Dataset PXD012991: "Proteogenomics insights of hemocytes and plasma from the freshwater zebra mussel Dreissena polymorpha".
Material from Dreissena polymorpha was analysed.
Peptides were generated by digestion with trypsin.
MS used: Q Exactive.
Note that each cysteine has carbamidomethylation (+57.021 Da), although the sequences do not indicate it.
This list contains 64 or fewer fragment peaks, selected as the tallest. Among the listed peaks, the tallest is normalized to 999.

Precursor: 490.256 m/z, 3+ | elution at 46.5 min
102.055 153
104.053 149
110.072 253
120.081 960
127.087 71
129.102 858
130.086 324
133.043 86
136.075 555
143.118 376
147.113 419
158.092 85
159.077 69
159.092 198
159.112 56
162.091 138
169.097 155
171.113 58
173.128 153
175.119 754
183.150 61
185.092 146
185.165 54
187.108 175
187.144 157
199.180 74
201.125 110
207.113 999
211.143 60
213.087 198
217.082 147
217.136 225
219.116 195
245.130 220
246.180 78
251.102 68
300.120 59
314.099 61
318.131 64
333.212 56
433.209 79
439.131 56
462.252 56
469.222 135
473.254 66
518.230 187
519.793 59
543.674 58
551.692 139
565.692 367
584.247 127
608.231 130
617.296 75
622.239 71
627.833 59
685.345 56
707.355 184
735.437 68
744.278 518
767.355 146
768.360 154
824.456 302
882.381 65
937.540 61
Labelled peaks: [(102.055, "immonium E"), (120.081, "immonium F"), (129.102, "y1-H2O"), (130.086, "y1-NH3"), (147.113, "y1"), (187.108, "a2"), (246.180, "y2"), (300.120, "internal SET-H2O"), (318.131, "internal SET"), (333.212, "y3"), (462.252, "y4"), (519.793, "y9 2+"), (627.833, "y11 2+"), (685.345, "y12 2+"), (824.456, "y7"), (937.540, "y8")]
Interpretation: VDSETLSKFESVK - 0.99
PTMs: none
Molecular formula: C64H105N15O24
Share of listed intensity explained: 30%
Bonds covered: 9 of 12
Organism: Dreissena polymorpha
Measured neutral mass: 1467.746 Da